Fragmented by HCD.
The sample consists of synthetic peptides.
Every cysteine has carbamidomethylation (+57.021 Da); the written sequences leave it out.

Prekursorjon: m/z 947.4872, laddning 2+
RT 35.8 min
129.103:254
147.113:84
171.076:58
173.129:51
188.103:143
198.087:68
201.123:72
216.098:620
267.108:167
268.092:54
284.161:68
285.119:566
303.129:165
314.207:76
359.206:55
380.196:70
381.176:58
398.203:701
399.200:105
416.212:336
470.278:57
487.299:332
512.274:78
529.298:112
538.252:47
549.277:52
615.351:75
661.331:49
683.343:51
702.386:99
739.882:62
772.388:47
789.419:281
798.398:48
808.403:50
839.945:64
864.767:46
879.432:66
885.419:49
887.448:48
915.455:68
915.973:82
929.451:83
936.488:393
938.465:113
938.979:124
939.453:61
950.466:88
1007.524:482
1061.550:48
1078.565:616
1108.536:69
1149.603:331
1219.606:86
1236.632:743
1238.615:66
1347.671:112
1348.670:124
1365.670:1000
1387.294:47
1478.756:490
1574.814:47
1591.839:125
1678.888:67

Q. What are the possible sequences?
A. NTSLIESAAAFSSQPSRK (almost certain, 99%)

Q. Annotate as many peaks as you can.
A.
1365.670: y13
1236.632: y12
398.203: b4-H2O
216.098: b2
1078.565: y10
285.119: b3-H2O
1478.756: y14
1007.524: y9
936.488: y8
416.212: b4
487.299: y4
1149.603: y11
789.419: y7
129.103: y1-H2O
303.129: b3
188.103: a2
1591.839: y15
938.979: precursor-NH3²⁺
1348.670: y13-H2O+i
529.298: b5
1347.671: y13-H2O
702.386: y6
1219.606: y12-NH3
147.113: y1
512.274: b5-NH3
314.207: int(SLI)
615.351: y5
201.123: int(SL)
198.087: b2-H2O
1678.888: y16
839.945: y16²⁺
739.882: y14²⁺
470.278: y4-NH3
173.129: int(SL-CO)
683.343: y13²⁺
1061.550: y10-NH3
798.398: b8-H2O
887.448: b9
772.388: y7-NH3
1574.814: y15-NH3